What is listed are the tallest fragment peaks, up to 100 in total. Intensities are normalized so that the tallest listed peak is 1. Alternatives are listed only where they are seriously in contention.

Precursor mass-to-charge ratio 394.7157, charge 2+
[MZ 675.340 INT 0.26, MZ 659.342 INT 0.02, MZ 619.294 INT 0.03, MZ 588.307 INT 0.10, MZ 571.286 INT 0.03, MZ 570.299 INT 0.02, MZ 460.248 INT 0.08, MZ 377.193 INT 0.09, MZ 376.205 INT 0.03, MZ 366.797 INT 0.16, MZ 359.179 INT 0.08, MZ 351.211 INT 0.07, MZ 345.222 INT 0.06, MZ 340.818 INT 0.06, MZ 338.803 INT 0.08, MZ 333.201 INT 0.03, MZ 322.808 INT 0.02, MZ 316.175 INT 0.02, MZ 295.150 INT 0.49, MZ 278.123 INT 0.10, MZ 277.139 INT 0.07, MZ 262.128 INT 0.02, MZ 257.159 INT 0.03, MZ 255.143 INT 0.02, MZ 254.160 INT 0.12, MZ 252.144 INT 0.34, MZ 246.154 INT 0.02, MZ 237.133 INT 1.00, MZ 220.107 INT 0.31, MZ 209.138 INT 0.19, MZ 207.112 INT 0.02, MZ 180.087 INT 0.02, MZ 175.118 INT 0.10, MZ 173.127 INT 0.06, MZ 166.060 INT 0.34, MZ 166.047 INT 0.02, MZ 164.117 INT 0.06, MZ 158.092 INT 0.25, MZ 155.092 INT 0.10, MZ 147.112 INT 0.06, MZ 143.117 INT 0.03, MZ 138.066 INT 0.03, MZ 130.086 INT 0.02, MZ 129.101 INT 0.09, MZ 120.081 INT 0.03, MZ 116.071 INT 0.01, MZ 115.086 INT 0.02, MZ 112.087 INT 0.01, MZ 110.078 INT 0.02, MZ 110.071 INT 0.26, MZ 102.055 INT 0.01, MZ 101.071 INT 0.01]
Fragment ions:
mz,ion
175.118,y1 +R
246.154,y2 +A
345.222,y3 +V
460.248,y4 +D
588.307,y5 +Q
675.340,y6 +S
158.092,y1-NH3
570.299,y5-H2O
173.127,a2
101.071,imm(Q)
112.087,imm(R-NH3)
Putative IDs:
1) ISQDVAR, 99%
Mass error: -2.5 ppm
Intensity explained: 18%
Backbone bonds with an ion: 6 of 6
Organism: Vibrio cholerae
Neutral mass: 787.417 Da
Stretches of unproven order: none

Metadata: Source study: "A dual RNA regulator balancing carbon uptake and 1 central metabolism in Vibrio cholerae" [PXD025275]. Source species: Vibrio cholerae O1 biovar El Tor str. N16961. Experimental condition: material: cell lysate immunoprecipitate; genotype: wild type with empty vector control; treatment: anti-FLAG pull-down; medium: LB; time: mid-log phase. Digestion: trypsin. MS2 spectra: HCD, acquired on Q Exactive Plus.